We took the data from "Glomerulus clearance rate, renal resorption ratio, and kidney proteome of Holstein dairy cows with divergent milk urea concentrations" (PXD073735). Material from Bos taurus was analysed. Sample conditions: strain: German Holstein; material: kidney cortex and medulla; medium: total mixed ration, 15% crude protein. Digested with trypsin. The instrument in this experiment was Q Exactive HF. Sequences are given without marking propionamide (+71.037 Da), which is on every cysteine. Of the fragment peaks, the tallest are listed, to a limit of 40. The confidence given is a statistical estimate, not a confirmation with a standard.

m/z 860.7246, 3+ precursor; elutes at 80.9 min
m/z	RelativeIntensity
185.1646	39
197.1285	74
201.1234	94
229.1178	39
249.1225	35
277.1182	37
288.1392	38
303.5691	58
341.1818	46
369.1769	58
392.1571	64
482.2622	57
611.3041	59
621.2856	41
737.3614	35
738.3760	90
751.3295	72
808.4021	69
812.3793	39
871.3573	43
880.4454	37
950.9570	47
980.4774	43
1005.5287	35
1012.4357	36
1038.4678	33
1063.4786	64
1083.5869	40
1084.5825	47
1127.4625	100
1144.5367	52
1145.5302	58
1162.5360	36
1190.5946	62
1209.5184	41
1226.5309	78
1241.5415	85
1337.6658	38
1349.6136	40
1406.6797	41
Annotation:
a4	341.1818
b4	369.1769
b5	482.2622
b6	611.3041
y6	751.3295
b8	812.3793
y8	1012.4357
y9	1127.4625
y10-CH4SO	1162.5360
y10-NH3	1209.5184
y10	1226.5309
b11	1241.5415
Ranked matches: {"PDGVIESNWNEIVDNFDDM(+15.99)NLK": "90%"}
Modifications: oxidation on M19; Elemental formula: C111H166N28O41S; Theoretical neutral mass: 2579.1486 Da; Mass error: +1.3 ppm; Matched intensity: 34%; Cleavages seen: 9 of 21; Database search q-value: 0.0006; Measured neutral mass: 2579.152 Da; Residues the ladder does not order: P1-V4, S7-N8, W9-E11, N15-F16, D17-K22